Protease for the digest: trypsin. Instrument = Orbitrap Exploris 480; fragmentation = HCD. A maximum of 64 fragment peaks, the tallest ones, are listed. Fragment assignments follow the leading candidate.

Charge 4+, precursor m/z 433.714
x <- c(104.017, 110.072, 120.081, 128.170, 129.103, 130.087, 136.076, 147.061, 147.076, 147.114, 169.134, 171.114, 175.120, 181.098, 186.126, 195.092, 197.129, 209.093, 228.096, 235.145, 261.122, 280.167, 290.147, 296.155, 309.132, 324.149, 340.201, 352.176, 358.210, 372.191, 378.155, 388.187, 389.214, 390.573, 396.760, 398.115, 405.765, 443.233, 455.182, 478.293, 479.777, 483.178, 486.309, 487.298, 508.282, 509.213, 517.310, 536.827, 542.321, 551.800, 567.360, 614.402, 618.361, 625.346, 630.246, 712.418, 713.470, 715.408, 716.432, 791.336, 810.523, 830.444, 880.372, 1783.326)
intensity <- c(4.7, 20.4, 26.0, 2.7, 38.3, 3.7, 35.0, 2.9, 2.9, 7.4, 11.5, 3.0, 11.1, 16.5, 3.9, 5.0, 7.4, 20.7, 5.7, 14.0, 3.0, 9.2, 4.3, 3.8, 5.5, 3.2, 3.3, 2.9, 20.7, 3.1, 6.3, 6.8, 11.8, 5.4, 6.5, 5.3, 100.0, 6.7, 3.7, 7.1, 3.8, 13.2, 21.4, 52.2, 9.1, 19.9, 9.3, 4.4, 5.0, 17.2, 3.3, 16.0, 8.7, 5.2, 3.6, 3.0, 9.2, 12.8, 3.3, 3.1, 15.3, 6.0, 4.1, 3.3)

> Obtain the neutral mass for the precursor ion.
Evaluating 4 × (m/z − 1.00728) gives 1730.827 Da.

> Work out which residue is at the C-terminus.
Arginine (R).

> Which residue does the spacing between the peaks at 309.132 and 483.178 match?
For a gap of 174.046, the match is cysteine (C) with propionamide, with residue mass 174.046.

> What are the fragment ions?
175.120 y1 +R
290.147 y2 +D
389.214 y3 +V
517.310 y4 +K
618.361 y5 +T
715.408 y6 +P
358.210 y6²⁺
830.444 y7 +D
479.777 y8²⁺ +K
508.282 y9²⁺ +G
551.800 y10²⁺ +S
625.346 y11²⁺ +F
195.092 b2 +HG
309.132 b4 +GG
483.178 b5 +C[+71.0371]
630.246 b6 +F
509.213 b10²⁺
372.191 y3-NH3
455.182 a5
388.187 int SGKD
110.072 immonium H
120.081 immonium F

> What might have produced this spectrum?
{"HGGGC[+71.0371]FSGKDPTKVDR": "99%"}

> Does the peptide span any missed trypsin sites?
Number missed: 2, directly after K9 and K13.

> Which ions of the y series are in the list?
y1, y2, y3, y4, y5, y6, y7, y8, y9, y10 and y11.

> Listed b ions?
b2, b4, b5, b6 and b10.